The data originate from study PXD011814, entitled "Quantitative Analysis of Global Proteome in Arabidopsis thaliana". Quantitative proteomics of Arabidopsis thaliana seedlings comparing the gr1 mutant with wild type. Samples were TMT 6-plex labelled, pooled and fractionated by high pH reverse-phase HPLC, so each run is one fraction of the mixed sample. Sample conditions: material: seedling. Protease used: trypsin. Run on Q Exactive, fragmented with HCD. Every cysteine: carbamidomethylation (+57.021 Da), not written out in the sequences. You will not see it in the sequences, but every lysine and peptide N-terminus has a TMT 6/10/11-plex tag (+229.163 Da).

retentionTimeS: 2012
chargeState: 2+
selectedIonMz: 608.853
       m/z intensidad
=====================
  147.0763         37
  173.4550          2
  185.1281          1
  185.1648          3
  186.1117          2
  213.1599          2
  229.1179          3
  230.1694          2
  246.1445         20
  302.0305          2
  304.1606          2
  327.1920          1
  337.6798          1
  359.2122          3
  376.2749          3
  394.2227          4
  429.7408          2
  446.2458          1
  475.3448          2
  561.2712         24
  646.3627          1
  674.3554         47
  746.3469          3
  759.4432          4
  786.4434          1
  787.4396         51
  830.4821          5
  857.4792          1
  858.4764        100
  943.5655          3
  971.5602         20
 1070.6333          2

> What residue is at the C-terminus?
Glutamine (Q).

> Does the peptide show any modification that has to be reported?
No, there is none to report.

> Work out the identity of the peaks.
147.0763 y1
185.1281 LA internal
185.1648 IV-CO internal
213.1599 IV internal
229.1179 y2-NH3
230.1694 tag ion
246.1445 y2
359.2122 b1
446.2458 b2
561.2712 b3
646.3627 a4
674.3554 b4
759.4432 a5
787.4396 b5
830.4821 a6
858.4764 b6
943.5655 a7
971.5602 b7
1070.6333 b8

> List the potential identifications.
ESDLLAIVQ [0.99]